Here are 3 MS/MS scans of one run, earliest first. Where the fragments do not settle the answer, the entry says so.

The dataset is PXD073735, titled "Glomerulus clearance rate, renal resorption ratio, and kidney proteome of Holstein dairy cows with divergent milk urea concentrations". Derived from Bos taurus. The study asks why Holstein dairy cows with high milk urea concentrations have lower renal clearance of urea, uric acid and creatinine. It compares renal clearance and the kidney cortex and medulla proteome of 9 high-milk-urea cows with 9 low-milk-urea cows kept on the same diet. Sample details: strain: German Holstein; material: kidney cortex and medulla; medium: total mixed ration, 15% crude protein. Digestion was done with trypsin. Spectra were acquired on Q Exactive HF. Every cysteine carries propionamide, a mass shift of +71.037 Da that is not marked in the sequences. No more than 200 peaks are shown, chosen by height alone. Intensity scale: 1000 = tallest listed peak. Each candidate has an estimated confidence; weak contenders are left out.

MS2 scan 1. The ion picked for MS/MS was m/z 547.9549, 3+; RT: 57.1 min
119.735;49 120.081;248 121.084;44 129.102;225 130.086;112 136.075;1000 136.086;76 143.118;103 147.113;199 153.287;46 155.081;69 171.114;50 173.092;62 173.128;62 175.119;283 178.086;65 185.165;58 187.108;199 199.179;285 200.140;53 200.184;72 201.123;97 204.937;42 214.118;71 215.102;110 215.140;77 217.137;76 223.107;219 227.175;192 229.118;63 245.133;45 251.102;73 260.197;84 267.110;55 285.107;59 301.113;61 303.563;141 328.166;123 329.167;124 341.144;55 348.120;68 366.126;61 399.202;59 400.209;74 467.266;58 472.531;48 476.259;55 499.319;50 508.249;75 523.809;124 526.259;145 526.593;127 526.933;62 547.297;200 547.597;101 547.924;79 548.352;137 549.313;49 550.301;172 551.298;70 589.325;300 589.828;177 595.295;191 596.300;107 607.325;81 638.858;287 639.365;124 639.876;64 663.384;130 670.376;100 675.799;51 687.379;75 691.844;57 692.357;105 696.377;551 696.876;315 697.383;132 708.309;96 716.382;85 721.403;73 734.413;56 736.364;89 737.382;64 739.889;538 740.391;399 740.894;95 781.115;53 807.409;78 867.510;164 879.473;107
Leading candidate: YSDVMLSLTRPGFR
Est. probability: 0.90
Elemental formula: C73H116N20O21S | Precursor neutral mass: 1640.843 Da
What each peak is: [(120.081, "Imm-F"), (121.084, "Imm-F isotope"), (136.075, "Imm-Y"), (155.081, "int(PG)"), (173.128, "int(LS-CO)"), (175.119, "y(1)"), (187.108, "int(DV-CO)"), (201.123, "int(LS)"), (215.102, "int(DV)"), (215.140, "int(LT)"), (217.137, "int(ML-CO)"), (223.107, "a(2)"), (245.133, "int(ML)"), (251.102, "b(2)"), (348.120, "b(3)-H2O"), (366.126, "b(3)"), (467.266, "y(8)++"), (476.259, "y(4)"), (523.809, "y(9)++"), (589.325, "y(10)++"), (589.828, "y(10)++ isotope"), (638.858, "y(11)++"), (639.365, "y(11)++ isotope"), (687.379, "y(12)-H2O++"), (696.377, "y(12)++"), (696.876, "y(12)++ isotope"), (697.383, "y(12)++ 2nd isotope"), (716.382, "y(6)-NH3"), (739.889, "y(13)++"), (740.391, "y(13)++ isotope"), (740.894, "y(13)++ 2nd isotope")]

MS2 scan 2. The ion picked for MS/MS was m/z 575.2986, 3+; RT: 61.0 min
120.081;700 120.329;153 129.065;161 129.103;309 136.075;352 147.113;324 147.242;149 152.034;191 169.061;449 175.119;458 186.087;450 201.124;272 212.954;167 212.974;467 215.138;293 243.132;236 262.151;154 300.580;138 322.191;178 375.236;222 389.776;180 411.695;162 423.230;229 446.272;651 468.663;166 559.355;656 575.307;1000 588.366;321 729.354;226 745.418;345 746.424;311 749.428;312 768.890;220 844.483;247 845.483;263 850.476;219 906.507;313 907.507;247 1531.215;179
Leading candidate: no reliable match
Precursor neutral mass: 1722.874 Da

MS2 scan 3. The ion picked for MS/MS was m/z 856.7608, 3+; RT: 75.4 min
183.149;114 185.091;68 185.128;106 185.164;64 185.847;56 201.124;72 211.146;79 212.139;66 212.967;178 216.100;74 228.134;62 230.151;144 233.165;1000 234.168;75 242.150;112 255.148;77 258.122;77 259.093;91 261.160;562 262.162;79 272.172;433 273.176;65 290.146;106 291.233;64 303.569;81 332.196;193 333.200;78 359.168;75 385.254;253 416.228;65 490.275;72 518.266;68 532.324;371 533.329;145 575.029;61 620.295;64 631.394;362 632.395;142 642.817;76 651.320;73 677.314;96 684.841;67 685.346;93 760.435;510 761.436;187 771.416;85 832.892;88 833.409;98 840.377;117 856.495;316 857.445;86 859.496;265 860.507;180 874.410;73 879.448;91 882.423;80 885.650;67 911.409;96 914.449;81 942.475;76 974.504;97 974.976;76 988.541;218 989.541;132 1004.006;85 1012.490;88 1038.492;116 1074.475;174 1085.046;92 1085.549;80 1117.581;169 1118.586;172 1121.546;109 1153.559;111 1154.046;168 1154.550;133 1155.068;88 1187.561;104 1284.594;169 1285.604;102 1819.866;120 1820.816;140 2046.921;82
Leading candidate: FVTWTKLDVMDEDEVEVFLPR
Est. probability: 0.90
Elemental formula: C118H178N26O36S | Precursor neutral mass: 2567.261 Da
What each peak is: [(255.148, "y(2)-NH3"), (272.172, "y(2)"), (273.176, "y(2) isotope"), (385.254, "y(3)"), (416.228, "int(WTK)"), (532.324, "y(4)"), (533.329, "y(4) isotope"), (631.394, "y(5)"), (632.395, "y(5) isotope"), (760.435, "y(6)"), (761.436, "y(6) isotope"), (859.496, "y(7)"), (860.507, "y(7) isotope"), (974.504, "b(8)-NH3"), (988.541, "y(8)"), (989.541, "y(8) isotope")]